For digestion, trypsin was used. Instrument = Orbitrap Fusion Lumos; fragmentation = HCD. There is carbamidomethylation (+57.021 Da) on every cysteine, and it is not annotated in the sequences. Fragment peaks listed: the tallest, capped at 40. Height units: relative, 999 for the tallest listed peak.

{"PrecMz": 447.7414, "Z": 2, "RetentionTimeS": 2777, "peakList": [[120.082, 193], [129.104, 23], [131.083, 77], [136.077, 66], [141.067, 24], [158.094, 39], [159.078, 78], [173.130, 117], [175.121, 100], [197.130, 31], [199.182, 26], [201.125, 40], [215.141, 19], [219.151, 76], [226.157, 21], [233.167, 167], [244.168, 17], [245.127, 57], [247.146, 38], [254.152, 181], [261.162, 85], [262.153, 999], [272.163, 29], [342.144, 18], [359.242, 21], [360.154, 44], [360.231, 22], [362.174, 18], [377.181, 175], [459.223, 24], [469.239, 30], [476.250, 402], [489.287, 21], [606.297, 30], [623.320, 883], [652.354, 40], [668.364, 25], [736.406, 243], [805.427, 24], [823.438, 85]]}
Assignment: ASLFVDSR
Probability correct: 0.99
Precursor error: +8.4 ppm
Matched intensity: 93%
Backbone bonds with an ion: 7 of 7
Order taken from the database: none
Identified fragments: y2 = 262.153 | y5 = 623.320 | y4 = 476.250 | y6 = 736.406 | F immonium = 120.082 | b3-H2O = 254.152 | y3 = 377.181 | int. LF-CO = 233.167 | int. SL-CO = 173.130 | y1 = 175.121 | int. LF = 261.162 | y7 = 823.438 | b2 = 159.078 | a2 = 131.083 | int. FV-CO = 219.151 | y2-NH3 = 245.127 | y3-NH3 = 360.154 | int. SL = 201.125 | y1-NH3 = 158.094 | int. FV = 247.146 | y5-NH3 = 606.297 | b3 = 272.163 | b2-H2O = 141.067 | y7-H2O = 805.427 | y4-NH3 = 459.223 | int. LFV = 360.231 | int. FVD = 362.174 | a3 = 244.168